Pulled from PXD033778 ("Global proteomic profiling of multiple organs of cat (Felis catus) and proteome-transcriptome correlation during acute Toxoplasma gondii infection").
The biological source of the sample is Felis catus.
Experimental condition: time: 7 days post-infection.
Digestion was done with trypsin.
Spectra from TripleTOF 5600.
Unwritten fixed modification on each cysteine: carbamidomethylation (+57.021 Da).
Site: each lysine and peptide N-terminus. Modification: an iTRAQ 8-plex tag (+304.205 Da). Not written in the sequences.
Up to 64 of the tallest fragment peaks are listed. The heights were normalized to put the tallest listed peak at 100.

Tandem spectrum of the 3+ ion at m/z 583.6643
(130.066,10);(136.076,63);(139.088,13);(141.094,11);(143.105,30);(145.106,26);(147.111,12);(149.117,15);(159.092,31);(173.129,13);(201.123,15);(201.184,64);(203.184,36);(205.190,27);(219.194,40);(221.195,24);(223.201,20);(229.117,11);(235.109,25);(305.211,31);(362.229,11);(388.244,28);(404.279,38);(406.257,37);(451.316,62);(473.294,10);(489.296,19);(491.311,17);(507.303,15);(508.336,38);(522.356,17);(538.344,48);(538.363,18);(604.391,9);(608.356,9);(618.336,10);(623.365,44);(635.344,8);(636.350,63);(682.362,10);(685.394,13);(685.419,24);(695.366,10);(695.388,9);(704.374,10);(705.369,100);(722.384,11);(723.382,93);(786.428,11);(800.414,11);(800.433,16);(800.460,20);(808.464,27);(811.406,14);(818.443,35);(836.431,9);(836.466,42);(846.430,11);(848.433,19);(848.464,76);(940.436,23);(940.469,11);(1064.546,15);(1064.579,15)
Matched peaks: 451.316 = y1; 538.344 = y2; 685.419 = y3; 800.433 = y4; 406.257 = b1; 507.303 = b2; 636.350 = b3; 723.382 = b4; 836.466 = b5; 1064.579 = b7; 489.296 = b2-H2O; 618.336 = b3-H2O; 705.369 = b4-H2O; 818.443 = b5-H2O; 608.356 = a3; 695.388 = a4; 808.464 = a5; 305.211 = intact tag
Top hit: TTESLIDFSK
ID confidence: 0.99
Close rivals: none
Modified residues: only the fixed ones; Theoretical neutral mass: 1747.9817 Da; Precursor error: -6.1 ppm; Explained intensity: 40%; Species: Felis catus; Precursor neutral mass: 1747.971 Da